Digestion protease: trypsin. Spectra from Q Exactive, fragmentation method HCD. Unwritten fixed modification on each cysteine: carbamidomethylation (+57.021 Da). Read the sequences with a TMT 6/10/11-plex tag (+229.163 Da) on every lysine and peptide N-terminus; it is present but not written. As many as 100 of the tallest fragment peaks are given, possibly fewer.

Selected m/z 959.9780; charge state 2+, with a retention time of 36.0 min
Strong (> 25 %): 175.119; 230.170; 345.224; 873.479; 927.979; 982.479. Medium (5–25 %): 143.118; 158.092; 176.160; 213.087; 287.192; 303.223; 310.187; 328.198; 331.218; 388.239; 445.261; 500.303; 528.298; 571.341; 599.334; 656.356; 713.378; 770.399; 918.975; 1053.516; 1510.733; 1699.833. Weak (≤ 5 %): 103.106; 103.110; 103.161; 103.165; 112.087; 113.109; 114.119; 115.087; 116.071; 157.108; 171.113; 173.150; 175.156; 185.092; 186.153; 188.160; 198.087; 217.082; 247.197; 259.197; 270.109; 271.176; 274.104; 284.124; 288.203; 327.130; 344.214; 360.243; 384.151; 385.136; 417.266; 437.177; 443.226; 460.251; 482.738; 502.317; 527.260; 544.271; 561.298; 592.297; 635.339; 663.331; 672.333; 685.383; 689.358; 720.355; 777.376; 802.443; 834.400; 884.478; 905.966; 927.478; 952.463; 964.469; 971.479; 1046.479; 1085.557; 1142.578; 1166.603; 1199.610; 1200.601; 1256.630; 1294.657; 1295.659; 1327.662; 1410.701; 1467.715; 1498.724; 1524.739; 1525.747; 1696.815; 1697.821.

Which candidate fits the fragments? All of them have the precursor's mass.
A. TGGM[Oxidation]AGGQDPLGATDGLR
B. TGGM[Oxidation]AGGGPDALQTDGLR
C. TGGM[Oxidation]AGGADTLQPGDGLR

Choose B, TGGM[Oxidation]AGGGPDALQTDGLR.

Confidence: 99%
Labelled peaks:
y1: 175.119
y2: 288.203
y3: 345.224
y4: 460.251
y5: 561.298
y6: 689.358
y7: 802.443
y8: 873.479
y10: 1085.557
y11: 1142.578
y12: 1199.610
y13: 1256.630
y14: 1327.662
b1: 331.218
b2: 388.239
b3: 445.261
b4: 592.297
b5: 663.331
b6: 720.355
b7: 777.376
b8: 834.400
b10: 1046.479
y1-H2O: 157.108
y1-NH3: 158.092
y2-NH3: 271.176
y3-NH3: 328.198
y4-NH3: 443.226
y5-NH3: 544.271
y6-NH3: 672.333
y9-NH3: 971.479
y15-CH4SO: 1410.701
y16-CH4SO: 1467.715
y17-CH4SO: 1524.739
b4-CH4SO: 528.298
b5-CH4SO: 599.334
b6-CH4SO: 656.356
b7-CH4SO: 713.378
b8-CH4SO: 770.399
b10-CH4SO: 982.479
b11-CH4SO: 1053.516
b12-CH4SO: 1166.603
b13-CH4SO: 1294.657
b15-CH4SO: 1510.733
a1: 303.223
a2: 360.243
a3: 417.266
a5: 635.339
p-CH4SO^2: 927.979
internal GL-CO: 143.118
internal GL: 171.113
internal PD-CO: 185.092
internal PD: 213.087
internal TD: 217.082
internal GPD: 270.109
internal TDG: 274.104
internal PDA: 284.124
internal GGPD: 327.130
imm R-NH3: 112.087
intact tag: 230.170
b13-CH4SO iso1: 1295.659
y17-CH4SO iso1: 1525.747